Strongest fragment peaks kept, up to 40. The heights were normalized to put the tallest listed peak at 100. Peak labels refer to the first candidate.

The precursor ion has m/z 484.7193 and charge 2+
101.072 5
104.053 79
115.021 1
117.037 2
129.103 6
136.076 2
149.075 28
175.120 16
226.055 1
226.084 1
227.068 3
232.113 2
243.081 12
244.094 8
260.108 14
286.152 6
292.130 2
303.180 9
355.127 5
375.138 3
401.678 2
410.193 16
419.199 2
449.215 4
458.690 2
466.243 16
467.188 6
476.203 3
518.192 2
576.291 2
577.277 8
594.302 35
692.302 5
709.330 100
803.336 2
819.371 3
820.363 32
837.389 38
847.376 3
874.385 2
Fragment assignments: y1 175.120 | y2 303.180 | y3 466.243 | y4 594.302 | y5 709.330 | y6 837.389 | y6(2+) 419.199 | b2 260.108 | b3 375.138 | y2-NH3 286.152 | y3-NH3 449.215 | y4-H2O 576.291 | y4-NH3 577.277 | y5-NH3 692.302 | y6-H2O 819.371 | y6-NH3 820.363 | y6-H2O(2+) 410.193 | b2-NH3 243.081 | a2 232.113 | prec-NH3(2+) 476.203 | int. QD 244.094 | int. QY 292.130 | imm(Q) 101.072 | imm(M) 104.053 | imm(Y) 136.076
Candidate: MQDQYQR, probability 99%
Mods: none; Chemical formula: C39H61N13O14S; Calculated monoisotopic mass: 967.4182 Da; Share of listed intensity explained: 86%; Bonds covered: 6 of 6; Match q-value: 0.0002; From protein: GTP 3',8-cyclase (moaA, A0A8S0X4F2); Observed mass: 967.424 Da; Residues whose order the peaks leave open: none

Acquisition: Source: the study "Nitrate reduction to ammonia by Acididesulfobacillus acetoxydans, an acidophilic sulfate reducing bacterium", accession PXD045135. Organism: Acididesulfobacillus acetoxydans. Experimental condition: strain: DSM 29876; material: cells; medium: anoxic basal medium with glycerol and yeast extract; time: mid-exponential phase; treatment: nitrate as electron acceptor (20 mM nitrate). The protein sample was treated with trypsin for digestion. These are HCD spectra acquired on Orbitrap Exploris 480.